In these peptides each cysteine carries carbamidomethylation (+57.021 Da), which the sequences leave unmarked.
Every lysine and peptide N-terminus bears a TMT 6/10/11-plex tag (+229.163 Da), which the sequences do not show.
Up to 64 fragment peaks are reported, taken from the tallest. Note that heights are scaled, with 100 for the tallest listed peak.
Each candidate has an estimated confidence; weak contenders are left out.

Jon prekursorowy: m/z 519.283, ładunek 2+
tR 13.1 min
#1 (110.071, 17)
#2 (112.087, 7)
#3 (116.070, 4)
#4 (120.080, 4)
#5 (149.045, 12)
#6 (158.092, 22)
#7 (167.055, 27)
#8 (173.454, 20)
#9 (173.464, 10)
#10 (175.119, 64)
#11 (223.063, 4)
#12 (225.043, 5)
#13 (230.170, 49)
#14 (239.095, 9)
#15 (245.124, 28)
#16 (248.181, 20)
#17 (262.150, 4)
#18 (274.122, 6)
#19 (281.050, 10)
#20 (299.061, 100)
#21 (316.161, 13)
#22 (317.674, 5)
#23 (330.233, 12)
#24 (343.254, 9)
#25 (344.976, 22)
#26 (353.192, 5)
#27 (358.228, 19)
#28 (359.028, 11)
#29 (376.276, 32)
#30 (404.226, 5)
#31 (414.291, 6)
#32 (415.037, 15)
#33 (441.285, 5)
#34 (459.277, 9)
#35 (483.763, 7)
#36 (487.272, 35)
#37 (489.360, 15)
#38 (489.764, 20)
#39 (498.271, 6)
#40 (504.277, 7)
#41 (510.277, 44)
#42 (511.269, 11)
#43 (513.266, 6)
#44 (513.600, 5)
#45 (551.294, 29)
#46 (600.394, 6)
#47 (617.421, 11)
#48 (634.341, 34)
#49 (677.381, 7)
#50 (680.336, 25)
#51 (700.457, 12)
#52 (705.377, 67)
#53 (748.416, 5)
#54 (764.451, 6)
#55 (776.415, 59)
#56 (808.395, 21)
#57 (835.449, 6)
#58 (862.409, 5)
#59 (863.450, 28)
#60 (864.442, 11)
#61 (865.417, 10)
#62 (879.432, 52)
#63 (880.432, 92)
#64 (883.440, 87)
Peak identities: 175.119 [y1 +R] | 262.150 [y2 +S] | 404.226 [y4 +AA] | 551.294 [y5 +F] | 680.336 [y6 +E] | 358.228 [b1 +Q] | 487.272 [b2 +E] | 634.341 [b3 +F] | 705.377 [b4 +A] | 776.415 [b5 +A] | 863.450 [b6 +S] | 158.092 [y1-NH3] | 245.124 [y2-NH3] | 316.161 [y3-NH3] | 330.233 [a1] | 459.277 [a2] | 677.381 [a4] | 748.416 [a5] | 835.449 [a6] | 510.277 [parent-H2O++] | 112.087 [immonium R-NH3] | 120.080 [immonium F] | 230.170 [tag ion]
Putative peptide: QEFAASR (0.99)
Formula: C42[13C]4H73N12[15N]O14 | Monoisotopic mass: 1036.5504 Da | Explained intensity: 44% | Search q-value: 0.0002

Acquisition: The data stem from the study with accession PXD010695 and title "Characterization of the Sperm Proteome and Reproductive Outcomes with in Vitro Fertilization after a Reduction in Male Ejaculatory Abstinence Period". Organism: Homo sapiens. The peptides come from proteins digested with trypsin. Spectra were recorded on Orbitrap Fusion using HCD fragmentation.